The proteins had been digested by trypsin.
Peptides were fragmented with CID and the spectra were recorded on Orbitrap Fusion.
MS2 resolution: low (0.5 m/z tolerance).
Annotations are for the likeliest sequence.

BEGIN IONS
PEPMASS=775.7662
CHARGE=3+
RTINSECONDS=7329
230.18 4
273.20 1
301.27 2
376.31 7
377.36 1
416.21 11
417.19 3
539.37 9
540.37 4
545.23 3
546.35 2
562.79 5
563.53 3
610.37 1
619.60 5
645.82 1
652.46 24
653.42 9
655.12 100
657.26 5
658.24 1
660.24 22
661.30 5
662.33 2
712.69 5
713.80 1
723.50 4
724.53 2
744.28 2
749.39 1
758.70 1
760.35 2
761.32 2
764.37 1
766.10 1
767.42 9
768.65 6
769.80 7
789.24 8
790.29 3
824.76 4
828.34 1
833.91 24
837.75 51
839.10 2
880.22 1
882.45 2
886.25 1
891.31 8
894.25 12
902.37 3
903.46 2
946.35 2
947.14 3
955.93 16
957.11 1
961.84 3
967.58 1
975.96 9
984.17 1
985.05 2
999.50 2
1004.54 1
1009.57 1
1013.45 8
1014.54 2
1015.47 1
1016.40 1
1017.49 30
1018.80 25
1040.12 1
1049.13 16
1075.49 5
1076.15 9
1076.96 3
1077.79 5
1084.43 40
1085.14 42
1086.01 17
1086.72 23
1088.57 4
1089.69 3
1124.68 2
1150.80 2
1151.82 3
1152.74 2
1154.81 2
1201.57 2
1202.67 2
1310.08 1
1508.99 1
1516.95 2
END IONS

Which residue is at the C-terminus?
Lysine (K).

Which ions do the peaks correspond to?
376.31: y1; 377.36: y1 isotope; 416.21: b2; 417.19: b2 isotope; 539.37: y2; 540.37: y2 isotope; 545.23: b3; 562.79: y5++; 619.60: y6++; 652.46: y3; 653.42: y3 isotope; 655.12: y7++; 660.24: b4; 661.30: b4 isotope; 712.69: y8++; 761.32: a5; 767.42: y4; 769.80: precursor-H2O+++; 789.24: b5; 790.29: b5 isotope; 833.91: y10++; 837.75: b11++; 891.31: y11++; 894.25: b12++; 902.37: b6; 903.46: b6 isotope; 955.93: y12++; 975.96: b13++; 1017.49: b7; 1088.57: b8; 1089.69: b8 isotope; 1201.57: b9; 1202.67: b9 isotope

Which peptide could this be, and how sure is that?
(tmt)-ADEDEIDALK(tmt)DLYK(tmt)
Confidence: very strong
Not ruled out: none

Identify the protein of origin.
Leucine Rich Repeat protein (PAPYR_10877, A0ABQ8U987), residues 19 to 32.

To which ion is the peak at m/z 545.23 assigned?
The annotation at m/z 545.23 is b3, which stands for the first 3 residues (ADE), charge 1+.

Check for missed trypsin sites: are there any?
The missed-cleavage count is 1, with no cut after K10.